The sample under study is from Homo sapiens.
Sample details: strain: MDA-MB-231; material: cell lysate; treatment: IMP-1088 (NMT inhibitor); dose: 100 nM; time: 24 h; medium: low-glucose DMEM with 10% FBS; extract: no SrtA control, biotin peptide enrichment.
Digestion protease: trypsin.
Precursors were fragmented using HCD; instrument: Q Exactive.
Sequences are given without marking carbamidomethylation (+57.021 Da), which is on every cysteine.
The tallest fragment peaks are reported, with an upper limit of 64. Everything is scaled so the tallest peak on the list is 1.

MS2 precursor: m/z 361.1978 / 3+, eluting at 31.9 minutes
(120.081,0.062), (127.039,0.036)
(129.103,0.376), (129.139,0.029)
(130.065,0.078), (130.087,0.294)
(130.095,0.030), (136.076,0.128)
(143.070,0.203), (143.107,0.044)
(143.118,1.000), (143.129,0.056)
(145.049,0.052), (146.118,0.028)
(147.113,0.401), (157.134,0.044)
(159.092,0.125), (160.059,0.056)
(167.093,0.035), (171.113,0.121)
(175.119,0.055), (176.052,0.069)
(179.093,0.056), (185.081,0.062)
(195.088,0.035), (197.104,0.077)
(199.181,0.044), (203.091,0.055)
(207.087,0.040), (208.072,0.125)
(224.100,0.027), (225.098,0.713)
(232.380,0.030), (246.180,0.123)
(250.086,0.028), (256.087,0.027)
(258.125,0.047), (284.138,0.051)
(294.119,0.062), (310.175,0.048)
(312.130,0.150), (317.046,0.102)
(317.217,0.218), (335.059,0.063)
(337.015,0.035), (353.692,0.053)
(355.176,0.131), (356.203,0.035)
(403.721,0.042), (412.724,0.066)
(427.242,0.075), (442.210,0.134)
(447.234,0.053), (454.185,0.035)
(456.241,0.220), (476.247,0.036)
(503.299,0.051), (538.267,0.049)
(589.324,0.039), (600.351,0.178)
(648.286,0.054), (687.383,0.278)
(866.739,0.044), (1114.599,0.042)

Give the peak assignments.
129.103 (y1-H2O), 130.087 (y1-NH3), 143.118 (a2), 147.113 (y1), 159.092 (imm(W)), 171.113 (b2), 197.104 (internal SH-CO), 207.087 (internal SH-H2O), 225.098 (internal SH), 246.180 (y2), 258.125 (internal WA), 284.138 (internal PW), 294.119 (internal SHS-H2O), 312.130 (internal SHS), 317.217 (y3), 355.176 (internal PWA), 403.721 (y7-H2O^2), 412.724 (y7^2), 442.210 (internal SPWA), 447.234 (y8-H2O^2), 456.241 (y8^2), 503.299 (y4), 600.351 (y5), 687.383 (y6)

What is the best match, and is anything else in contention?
{"GLSHSPWAVK": 0.99}

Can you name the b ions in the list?
b2.

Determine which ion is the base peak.
m/z 143.118 is assigned as a2, that is, the first 2 residues (GL), charge 1+, minus CO.

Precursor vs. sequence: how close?
Calc. m/z 361.1978, error -0.1 ppm.